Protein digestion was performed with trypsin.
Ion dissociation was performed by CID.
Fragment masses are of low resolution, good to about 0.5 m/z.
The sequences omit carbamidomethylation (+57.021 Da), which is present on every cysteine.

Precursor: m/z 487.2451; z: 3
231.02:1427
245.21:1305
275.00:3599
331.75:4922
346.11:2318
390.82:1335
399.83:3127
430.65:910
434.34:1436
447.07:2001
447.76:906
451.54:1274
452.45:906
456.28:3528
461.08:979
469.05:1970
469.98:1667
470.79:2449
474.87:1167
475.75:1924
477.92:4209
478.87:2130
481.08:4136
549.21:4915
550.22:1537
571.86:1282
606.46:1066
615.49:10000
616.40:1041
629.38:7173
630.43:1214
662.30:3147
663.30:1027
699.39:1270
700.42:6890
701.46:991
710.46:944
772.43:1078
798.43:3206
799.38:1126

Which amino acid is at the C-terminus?
Arginine, written R.

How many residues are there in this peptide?
Peptide length = 13 residues.

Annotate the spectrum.
231.02 -> b2; 331.75 -> y5(2+); 390.82 -> b8-18(2+); 399.83 -> b8(2+); 430.65 -> y7(2+); 434.34 -> y3; 456.28 -> b9(2+); 549.21 -> y4; 550.22 -> y4 iso1; 571.86 -> y10(2+); 606.46 -> y11-18(2+); 615.49 -> y11(2+); 662.30 -> y5; 663.30 -> y5 iso1; 699.39 -> b7; 798.43 -> b8; 799.38 -> b8 iso1

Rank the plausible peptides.
1) DDSGKPVVLDCVR: 99%

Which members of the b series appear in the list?
b2, b7, b8 and b9.

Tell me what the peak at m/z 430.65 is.
m/z 430.65 is identified as y7(2+), representing the last 7 residues (VVLDCVR), charge 2+.

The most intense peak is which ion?
m/z 615.49 is due to y11(2+), that is, the last 11 residues (SGKPVVLDCVR), charge 2+.